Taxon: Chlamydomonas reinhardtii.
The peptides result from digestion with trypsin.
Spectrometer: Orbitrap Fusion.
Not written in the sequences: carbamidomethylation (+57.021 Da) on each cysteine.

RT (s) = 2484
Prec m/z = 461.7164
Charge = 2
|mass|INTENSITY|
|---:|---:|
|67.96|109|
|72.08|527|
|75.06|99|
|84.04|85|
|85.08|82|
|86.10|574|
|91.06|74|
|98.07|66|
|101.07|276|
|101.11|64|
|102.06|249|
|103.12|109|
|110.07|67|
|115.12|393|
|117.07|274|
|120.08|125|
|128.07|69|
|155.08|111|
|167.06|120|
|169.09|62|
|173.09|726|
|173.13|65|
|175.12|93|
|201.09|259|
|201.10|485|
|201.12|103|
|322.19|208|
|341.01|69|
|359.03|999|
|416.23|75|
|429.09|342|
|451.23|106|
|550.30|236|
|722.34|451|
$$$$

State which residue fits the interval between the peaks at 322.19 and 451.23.
A difference of 129.04 is observed; it matches glutamate (E), residue mass 129.04.

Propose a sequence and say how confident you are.
AEGDVEFR - 99%

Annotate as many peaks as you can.
72.08 [immonium V]; 84.04 [immonium E-H2O]; 102.06 [immonium E]; 120.08 [immonium F]; 173.09 [a2]; 175.12 [y1]; 201.09 [b2]; 322.19 [y2]; 451.23 [y3]; 550.30 [y4]; 722.34 [y6]

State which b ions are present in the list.
b2.